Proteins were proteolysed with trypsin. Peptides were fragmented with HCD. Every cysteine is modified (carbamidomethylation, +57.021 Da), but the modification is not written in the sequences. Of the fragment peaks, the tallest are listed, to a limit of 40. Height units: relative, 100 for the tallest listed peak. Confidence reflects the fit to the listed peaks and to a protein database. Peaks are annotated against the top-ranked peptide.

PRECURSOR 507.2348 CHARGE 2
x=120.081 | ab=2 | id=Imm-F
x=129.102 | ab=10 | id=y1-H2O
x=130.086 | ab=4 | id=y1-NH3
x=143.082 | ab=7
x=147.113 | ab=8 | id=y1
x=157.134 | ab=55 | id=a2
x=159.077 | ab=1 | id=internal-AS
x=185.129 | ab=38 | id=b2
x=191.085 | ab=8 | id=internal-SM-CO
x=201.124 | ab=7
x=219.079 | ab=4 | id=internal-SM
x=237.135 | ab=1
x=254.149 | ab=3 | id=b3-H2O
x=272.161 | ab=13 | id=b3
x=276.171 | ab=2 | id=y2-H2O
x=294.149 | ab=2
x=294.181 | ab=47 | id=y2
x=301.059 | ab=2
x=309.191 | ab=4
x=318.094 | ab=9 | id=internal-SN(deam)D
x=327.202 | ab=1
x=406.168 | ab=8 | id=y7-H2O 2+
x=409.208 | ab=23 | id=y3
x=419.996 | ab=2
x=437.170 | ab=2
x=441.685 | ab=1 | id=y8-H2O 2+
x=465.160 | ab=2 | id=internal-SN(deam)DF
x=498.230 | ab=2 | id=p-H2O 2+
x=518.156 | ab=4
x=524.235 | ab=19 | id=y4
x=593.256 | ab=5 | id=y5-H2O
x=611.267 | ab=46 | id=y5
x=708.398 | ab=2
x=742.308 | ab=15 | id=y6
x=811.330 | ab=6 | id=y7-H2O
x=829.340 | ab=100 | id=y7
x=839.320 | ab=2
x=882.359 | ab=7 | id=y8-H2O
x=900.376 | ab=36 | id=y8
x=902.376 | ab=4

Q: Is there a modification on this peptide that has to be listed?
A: Yes. What should be reported: deamidation on N6.

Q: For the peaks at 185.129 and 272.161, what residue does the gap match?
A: Spacing 87.032 -> serine (S), residue mass 87.032.

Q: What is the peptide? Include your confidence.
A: LASMSN(deam)DFK
Estimated probability: 0.99

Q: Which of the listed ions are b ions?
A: b2 and b3.

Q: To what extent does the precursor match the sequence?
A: The expected m/z is 507.2341, making the error +1.5 ppm.